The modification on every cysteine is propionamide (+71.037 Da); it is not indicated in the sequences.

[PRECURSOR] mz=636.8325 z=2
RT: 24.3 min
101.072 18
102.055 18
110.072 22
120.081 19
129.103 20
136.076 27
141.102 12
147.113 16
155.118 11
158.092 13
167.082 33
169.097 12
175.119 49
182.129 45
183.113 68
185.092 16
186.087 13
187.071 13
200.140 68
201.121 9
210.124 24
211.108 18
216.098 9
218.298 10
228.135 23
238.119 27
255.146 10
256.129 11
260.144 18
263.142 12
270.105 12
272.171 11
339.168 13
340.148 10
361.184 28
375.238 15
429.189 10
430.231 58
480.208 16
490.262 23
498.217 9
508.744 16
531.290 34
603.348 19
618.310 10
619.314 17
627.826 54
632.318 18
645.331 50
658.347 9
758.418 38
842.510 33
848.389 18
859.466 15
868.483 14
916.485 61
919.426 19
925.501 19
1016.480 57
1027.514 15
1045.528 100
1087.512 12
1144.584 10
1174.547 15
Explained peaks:
a1	101.072
imm E	102.055
y1-NH3	158.092
y1	175.119
internal EG	187.071
a2	200.140
b2-H2O	210.124
b2-NH3	211.108
b2	228.135
b3-H2O	339.168
b3-NH3	340.148
y3	361.184
b5-NH3	498.217
y5	531.290
prec-H2O 2+	627.826
y6	645.331
y7	758.418
y8	859.466
y9	916.485
y10-H2O	1027.514
y10	1045.528
Candidate: QVEGTLNGIGER (65%) / QVEGTINGLGER (30%)
Mass alone cannot separate the I and L versions.
Neutral mass: 1271.650 Da

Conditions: The protein sample was treated with trypsin for digestion. The instrument was Q Exactive.